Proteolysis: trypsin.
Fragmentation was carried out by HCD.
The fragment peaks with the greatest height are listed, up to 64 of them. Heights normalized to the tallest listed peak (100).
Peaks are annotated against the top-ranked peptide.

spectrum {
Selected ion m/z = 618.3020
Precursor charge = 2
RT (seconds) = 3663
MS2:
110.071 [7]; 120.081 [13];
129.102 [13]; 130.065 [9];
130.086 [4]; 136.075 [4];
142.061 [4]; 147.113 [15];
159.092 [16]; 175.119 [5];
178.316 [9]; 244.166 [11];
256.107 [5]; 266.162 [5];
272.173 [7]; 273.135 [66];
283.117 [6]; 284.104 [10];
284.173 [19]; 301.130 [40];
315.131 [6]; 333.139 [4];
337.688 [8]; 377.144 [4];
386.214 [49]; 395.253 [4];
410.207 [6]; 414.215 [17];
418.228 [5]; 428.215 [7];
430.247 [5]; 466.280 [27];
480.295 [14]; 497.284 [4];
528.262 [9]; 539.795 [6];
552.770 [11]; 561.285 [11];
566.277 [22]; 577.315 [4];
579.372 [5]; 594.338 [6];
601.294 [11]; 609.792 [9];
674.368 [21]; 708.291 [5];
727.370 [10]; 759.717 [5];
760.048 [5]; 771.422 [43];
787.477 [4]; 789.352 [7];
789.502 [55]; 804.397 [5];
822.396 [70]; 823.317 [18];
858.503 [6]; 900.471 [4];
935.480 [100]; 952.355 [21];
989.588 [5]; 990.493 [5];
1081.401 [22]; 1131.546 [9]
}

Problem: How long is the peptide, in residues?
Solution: Length: 9 residues.

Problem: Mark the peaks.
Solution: y1 147.11, y2 284.17, y4 480.30, y5 594.34, y6 822.40, y7 935.48, y8^2 561.29, b2 301.13, b3 414.22, y1-H2O 129.10, y1-NH3 130.09, y2-H2O 266.16, y5-NH3 577.32, y8-NH3^2 552.77, b2-H2O 283.12, b2-NH3 284.10, a2 273.14, precursor-NH3^2 609.79, H immonium 110.07, W immonium 159.09

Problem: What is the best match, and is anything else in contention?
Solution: NWIC[Nethylmaleimide]NPVHK
Reliability: firm

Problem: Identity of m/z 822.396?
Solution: Ion y6 is the peak at m/z 822.396: the last 6 residues (CNPVHK), charge 1+.